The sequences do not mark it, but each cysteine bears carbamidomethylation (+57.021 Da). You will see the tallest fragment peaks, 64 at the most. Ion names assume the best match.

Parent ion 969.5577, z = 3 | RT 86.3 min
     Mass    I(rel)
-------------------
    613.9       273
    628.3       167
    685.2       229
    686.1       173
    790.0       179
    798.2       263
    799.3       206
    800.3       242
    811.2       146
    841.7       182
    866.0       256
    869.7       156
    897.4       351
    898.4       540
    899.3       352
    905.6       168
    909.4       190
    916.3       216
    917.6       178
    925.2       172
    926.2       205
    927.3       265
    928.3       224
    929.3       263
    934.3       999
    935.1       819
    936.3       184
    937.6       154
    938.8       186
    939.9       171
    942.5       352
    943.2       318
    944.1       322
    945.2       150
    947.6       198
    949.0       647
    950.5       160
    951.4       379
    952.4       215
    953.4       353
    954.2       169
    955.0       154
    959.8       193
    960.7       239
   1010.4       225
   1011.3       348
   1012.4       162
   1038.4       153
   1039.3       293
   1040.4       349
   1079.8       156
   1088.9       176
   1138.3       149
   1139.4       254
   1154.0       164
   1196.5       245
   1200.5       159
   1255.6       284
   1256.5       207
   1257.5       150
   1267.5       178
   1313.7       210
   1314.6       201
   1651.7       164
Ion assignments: no ion series assigned
Suggested sequence: unassigned
Precursor neutral mass: 2905.651 Da

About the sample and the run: The digesting enzyme was trypsin. For these spectra the fragmentation method was CID. Fragments were measured at unit resolution, so match them within 0.5 m/z.